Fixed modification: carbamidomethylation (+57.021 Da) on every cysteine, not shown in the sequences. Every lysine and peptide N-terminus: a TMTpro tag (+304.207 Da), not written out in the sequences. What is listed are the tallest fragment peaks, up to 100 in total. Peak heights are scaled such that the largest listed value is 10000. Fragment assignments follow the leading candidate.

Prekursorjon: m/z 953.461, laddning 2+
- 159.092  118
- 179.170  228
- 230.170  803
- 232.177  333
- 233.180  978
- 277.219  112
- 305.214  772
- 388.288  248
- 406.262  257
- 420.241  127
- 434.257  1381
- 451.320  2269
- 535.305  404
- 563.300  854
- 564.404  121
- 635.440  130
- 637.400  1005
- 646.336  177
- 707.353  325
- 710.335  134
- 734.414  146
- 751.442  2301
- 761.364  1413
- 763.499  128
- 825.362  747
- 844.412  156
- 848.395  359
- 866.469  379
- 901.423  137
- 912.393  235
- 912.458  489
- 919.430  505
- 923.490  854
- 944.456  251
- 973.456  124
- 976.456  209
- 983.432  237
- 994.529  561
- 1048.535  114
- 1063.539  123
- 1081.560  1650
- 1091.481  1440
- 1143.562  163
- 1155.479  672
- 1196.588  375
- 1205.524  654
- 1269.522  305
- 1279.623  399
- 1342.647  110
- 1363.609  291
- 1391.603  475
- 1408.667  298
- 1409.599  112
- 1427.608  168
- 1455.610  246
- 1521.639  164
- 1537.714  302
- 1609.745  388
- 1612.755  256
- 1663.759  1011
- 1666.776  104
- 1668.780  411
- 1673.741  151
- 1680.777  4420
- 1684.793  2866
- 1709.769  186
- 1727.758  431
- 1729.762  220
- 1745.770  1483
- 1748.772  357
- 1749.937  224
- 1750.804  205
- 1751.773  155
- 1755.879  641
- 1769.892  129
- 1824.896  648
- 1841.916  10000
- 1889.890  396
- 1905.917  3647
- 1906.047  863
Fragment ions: 451.32 -> y1 +K; 637.40 -> y2 +W; 751.44 -> y3 +N; 866.47 -> y4 +D; 923.49 -> y5 +G; 994.53 -> y6 +A; 1081.56 -> y7 +S; 1196.59 -> y8 +D; 434.26 -> b1 +E; 563.30 -> b2 +E; 710.34 -> b3 +M(ox); 825.36 -> b4 +D; 912.39 -> b5 +S; 983.43 -> b6 +A; 1155.48 -> b8 +GD; 1269.52 -> b9 +N; 1455.61 -> b10 +W; 734.41 -> y3-NH3; 1063.54 -> y7-H2O; 1279.62 -> y9-CH4SO; 1408.67 -> y10-CH4SO; 646.34 -> b3-CH4SO; 761.36 -> b4-CH4SO; 848.40 -> b5-CH4SO; 919.43 -> b6-CH4SO; 976.46 -> b7-CH4SO; 1091.48 -> b8-CH4SO; 1205.52 -> b9-CH4SO; 1391.60 -> b10-CH4SO; 406.26 -> a1; 535.31 -> a2; 1427.61 -> a10; 944.46 -> prec-H2O++; 1905.92 -> prec; 159.09 -> imm. W; 305.21 -> cleaved tag
Best candidate: EEM(ox)DSAGDNWK
Confidence: 99%
Formula: C68[13C]14H126N16[15N]4O29S
Calculated mass: 1904.9071 Da
Explained intensity: 45%
Bonds covered: 10 of 10
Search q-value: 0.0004
Taxon: Python bivittatus
Measured neutral mass: 1904.907 Da
Stretches of unproven order: none

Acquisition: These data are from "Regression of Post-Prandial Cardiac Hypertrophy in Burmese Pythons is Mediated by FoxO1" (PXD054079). The sample was prepared from Python bivittatus. The study asks how post-prandial cardiac hypertrophy in Burmese pythons regresses during fasting after a meal. Python ventricular tissue from several feeding timepoints (2 pythons per timepoint, 2 preparations per ventricle) was profiled by TMT-based proteomics alongside transcriptomics, and FoxO1 function was tested in cultured cardiomyocytes treated with post-fed python plasma. Sample conditions: material: heart ventricle tissue; mixed: pooled feeding timepoints (TMT multiplex). Digestion protease: trypsin. Tandem mass spectra were obtained on Q Exactive HF-X. Note that fragments of known charge are reported as if singly charged.